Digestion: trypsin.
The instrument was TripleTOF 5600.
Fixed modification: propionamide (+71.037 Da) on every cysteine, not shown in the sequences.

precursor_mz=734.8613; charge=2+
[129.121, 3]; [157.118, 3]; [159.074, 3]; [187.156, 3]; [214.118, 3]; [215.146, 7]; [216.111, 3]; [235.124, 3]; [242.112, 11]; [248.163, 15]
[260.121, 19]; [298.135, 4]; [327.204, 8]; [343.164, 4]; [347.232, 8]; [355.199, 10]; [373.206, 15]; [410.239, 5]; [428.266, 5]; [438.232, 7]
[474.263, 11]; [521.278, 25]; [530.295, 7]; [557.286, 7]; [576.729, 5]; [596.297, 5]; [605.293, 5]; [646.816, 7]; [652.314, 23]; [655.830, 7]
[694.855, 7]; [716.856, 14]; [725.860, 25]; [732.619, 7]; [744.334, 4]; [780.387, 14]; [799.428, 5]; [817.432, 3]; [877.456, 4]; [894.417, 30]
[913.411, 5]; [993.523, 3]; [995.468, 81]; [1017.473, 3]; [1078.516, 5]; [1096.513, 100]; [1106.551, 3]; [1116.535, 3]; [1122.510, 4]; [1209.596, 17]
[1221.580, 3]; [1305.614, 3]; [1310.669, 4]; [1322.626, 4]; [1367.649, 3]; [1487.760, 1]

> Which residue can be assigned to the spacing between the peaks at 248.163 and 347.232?
The gap is 99.069, which matches valine (V), residue mass 99.068.

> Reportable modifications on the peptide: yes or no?
No.

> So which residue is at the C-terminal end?
Lysine, i.e. K.

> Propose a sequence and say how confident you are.
TGTLTTNQMCVTK (confidence 99%)

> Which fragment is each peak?
159.074 b2, 242.112 b3-H2O, 248.163 y2, 260.121 b3, 347.232 y3, 355.199 b4-H2O, 373.206 b4, 474.263 b5, 521.278 y4, 557.286 b6-H2O, 596.297 y10-H2O^2, 605.293 y10^2, 646.816 y11-H2O^2, 652.314 y5, 655.830 y11^2, 725.860 parent-H2O^2, 780.387 y6, 894.417 y7, 995.468 y8, 1078.516 y9-H2O, 1096.513 y9, 1122.510 b10, 1209.596 y10, 1221.580 b11, 1310.669 y11, 1322.626 b12, 1367.649 y12